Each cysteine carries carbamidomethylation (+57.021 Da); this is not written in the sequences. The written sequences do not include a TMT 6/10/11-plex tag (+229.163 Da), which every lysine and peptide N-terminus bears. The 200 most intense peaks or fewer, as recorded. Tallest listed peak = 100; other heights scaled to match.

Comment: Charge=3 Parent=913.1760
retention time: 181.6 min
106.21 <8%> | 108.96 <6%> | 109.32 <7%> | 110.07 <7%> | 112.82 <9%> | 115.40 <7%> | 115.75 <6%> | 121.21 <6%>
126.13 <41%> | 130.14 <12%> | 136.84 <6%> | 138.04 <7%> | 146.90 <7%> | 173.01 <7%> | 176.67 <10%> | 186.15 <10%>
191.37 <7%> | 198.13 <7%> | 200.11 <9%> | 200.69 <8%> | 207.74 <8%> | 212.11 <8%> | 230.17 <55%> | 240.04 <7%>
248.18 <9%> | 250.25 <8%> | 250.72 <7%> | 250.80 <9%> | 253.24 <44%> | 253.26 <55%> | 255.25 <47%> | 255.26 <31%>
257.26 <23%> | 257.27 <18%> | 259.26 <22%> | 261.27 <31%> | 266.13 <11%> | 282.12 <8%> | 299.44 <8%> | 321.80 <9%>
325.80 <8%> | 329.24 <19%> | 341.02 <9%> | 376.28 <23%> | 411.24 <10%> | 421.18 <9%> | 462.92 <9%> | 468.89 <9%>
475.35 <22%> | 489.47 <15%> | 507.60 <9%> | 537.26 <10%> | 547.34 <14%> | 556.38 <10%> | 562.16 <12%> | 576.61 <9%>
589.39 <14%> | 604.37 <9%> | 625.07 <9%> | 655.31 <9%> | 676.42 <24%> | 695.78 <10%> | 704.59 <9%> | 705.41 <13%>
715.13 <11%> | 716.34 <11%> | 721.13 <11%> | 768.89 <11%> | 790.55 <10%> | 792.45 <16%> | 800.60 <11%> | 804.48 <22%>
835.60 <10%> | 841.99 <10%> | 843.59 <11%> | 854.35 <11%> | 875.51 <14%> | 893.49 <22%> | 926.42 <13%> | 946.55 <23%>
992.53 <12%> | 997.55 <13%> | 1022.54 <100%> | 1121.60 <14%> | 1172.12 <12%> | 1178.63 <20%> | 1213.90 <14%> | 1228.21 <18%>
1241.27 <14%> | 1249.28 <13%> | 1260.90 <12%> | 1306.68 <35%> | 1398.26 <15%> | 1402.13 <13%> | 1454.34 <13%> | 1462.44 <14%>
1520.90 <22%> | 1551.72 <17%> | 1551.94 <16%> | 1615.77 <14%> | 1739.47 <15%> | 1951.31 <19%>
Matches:
- VAFTGSTEVGQIIMQAAGASNVK, 98%
Modifications: only the fixed ones
Calculated monoisotopic mass: 2736.4886 Da
Bond coverage: 16 of 22
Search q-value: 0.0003
From protein: aldehyde dehydrogenase (NAD(+)) (MGAL_10B092380B, A0A8B6DV58)
Protein positions: 68-90
Ions assigned:
  126.13 reporter ion
  130.14 reporter ion
  200.11 internal AAG
  230.17 cleaved tag
  329.24 b1
  376.28 y1
  475.35 y2
  547.34 b3
  589.39 y3
  676.42 y4
  705.41 b5
  792.45 b6
  804.48 y6
  875.51 y7
  893.49 b7
  946.55 y8
  1022.54 b8
  1121.60 b9
  1178.63 b10
  1306.68 b11

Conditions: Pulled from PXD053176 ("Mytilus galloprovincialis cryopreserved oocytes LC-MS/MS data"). The sample originates from Mytilus galloprovincialis. Sample details: material: oocytes; multiplexed conditions: seawater control, DMSO 1.5 M, ethylene glycol 1.5 M, each cryoprotectant with flash freezing or monitored slow freezing; fraction: 8. Enzyme: trypsin. Acquisition instrument: LTQ Orbitrap Elite.